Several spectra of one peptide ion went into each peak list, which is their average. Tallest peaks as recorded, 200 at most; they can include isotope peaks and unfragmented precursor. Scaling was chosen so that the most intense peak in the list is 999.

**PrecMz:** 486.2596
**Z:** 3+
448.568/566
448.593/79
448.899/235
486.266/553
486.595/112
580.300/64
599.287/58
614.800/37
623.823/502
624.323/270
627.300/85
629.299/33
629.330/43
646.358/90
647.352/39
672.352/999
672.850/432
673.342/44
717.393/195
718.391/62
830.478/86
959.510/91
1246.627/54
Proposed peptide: IPSAEEIADRIDK 99%
Modifications: none; Molecular formula: C62H105N17O23; Calculated monoisotopic mass: 1455.7569 Da
Peaks accounted for:
  646.358 y5
  717.393 y6
  830.478 y7
  959.510 y8
  580.300 y10^2
  1246.627 y11
  623.823 y11^2
  672.352 y12^2
  448.568 y12^3
  627.300 b6
  629.330 y5-17
  486.266 prec^3
  448.899 y12^3 iso1
  486.595 prec^3 iso1
  624.323 y11^2 iso1
  647.352 y5 iso1
  672.850 y12^2 iso1
  673.342 y12^2 iso2
  718.391 y6 iso1

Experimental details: The sample was sourced from Zea mays. The fragments were produced by CID.